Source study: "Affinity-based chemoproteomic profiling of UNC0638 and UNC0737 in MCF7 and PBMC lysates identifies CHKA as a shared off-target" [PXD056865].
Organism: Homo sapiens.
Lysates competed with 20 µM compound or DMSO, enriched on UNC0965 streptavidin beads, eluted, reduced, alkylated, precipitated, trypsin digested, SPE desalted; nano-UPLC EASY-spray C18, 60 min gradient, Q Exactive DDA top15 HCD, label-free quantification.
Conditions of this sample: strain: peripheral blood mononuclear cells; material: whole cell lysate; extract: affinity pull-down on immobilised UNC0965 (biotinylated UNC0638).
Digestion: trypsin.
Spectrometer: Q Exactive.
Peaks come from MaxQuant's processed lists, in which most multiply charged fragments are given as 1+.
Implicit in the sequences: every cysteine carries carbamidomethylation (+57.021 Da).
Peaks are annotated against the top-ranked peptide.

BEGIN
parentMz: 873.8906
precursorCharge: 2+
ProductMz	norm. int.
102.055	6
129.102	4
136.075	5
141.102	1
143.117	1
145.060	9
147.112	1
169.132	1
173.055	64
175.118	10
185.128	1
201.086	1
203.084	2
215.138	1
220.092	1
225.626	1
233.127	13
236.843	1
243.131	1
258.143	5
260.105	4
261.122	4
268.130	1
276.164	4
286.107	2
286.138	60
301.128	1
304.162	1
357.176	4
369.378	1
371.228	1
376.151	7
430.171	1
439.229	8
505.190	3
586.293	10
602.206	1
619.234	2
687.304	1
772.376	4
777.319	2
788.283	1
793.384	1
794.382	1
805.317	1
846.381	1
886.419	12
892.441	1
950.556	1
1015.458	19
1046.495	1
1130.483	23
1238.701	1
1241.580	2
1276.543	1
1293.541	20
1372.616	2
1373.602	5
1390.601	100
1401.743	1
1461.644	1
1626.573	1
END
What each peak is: 175.118 = y1+ +R | 276.164 = y2+ +T | 439.229 = y3+ +Y | 586.293 = y4+ +F | 772.376 = y5+ +W | 886.419 = y6+ +N | 1015.458 = y7+ +E | 1130.483 = y8+ +D | 1293.541 = y9+ +Y | 1390.601 = y10+ +P | 1461.644 = y11+ +A | 173.055 = b1+ +[Carbamyl]-E | 286.138 = b2+ +L | 357.176 = b3+ +A | 268.130 = b2-H2O+ | 145.060 = a1+ | 258.143 = a2+ | 185.128 = internal LA | 233.127 = internal PY-CO | 261.122 = internal PY | 301.128 = internal NW | 376.151 = internal PYD | 430.171 = internal ENW | 505.190 = internal PYDE | 619.234 = internal PYDEN | 805.317 = internal PYDENW | 102.055 = imm E | 136.075 = imm Y
Best candidate: [Carbamyl]-ELAPYDENWFYTR
Match confidence: very likely, 90%
Mods: carbamylation on the N-terminus; Bond coverage: 12 of 12